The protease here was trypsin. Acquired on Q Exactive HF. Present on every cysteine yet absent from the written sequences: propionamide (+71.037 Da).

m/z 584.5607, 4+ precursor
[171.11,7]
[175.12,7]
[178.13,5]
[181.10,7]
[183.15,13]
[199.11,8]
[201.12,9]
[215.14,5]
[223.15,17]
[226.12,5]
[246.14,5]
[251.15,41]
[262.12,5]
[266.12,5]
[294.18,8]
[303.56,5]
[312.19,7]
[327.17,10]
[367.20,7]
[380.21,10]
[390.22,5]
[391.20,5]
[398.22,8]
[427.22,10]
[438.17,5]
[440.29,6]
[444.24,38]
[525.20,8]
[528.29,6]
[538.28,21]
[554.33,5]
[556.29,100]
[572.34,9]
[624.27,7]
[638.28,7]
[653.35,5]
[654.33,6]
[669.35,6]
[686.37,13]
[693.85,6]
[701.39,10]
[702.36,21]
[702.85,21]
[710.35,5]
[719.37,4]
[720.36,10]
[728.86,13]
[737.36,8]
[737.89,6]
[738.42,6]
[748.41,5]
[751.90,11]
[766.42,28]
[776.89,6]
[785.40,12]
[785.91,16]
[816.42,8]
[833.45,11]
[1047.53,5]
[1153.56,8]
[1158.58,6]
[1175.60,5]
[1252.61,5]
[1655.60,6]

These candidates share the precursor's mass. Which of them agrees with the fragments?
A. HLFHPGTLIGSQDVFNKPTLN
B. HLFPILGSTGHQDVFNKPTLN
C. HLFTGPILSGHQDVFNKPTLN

Which one? C, HLFTGPILSGHQDVFNKPTLN.

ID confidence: firm, 99%
Explained peaks:
171.11  internal PT-CO
181.10  internal PT-H2O
199.11  internal PT
201.12  internal LS
215.14  internal TL
223.15  a2
246.14  y2
251.15  b2
262.12  internal FN
266.12  internal HQ
294.18  internal PTL-H2O
312.19  internal PTL
327.17  b6++
380.21  b3-H2O
398.22  b3
427.22  y4-NH3
438.17  internal GHQD
440.29  internal KPTL
444.24  y4
528.29  a5
538.28  b5-H2O
554.33  y5-H2O
556.29  b5
572.34  y5
653.35  b6
669.35  y6-NH3
686.37  y6
693.85  b13-NH3++
702.36  b13++
720.36  y13-NH3++
728.86  y13++
748.41  b7-H2O
751.90  b14++
766.42  b7
776.89  y14-NH3++
785.40  y14++
785.91  y14++ isotope
816.42  y7-NH3
833.45  y7
1047.53  y9
1158.58  y10-NH3
1175.60  y10